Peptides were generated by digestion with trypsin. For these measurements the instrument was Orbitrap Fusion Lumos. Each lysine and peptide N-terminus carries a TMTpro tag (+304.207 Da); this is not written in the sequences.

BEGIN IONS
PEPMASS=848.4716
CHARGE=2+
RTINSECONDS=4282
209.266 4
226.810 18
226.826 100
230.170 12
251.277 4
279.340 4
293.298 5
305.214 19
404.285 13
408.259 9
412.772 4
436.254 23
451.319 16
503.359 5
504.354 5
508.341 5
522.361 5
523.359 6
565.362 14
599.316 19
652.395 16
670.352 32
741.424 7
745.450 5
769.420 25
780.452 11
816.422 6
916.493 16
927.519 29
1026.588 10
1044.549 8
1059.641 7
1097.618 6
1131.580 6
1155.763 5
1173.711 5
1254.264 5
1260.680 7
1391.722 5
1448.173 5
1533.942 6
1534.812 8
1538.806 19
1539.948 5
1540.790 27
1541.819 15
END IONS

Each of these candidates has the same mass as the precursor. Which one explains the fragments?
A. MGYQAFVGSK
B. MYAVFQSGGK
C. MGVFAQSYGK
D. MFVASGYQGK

B
b and y ion matches: 3 for A, 16 for B, 4 for C and 4 for D.

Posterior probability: 99%
Marked peaks: 305.21 intact tag; 408.26 a1; 436.25 b1; 451.32 y1; 508.34 y2; 565.36 y3; 599.32 b2; 652.40 y4; 670.35 b3; 741.42 a4; 769.42 b4; 780.45 y5; 916.49 b5; 927.52 y6; 1026.59 y7; 1044.55 b6; 1097.62 y8; 1131.58 b7; 1260.68 y9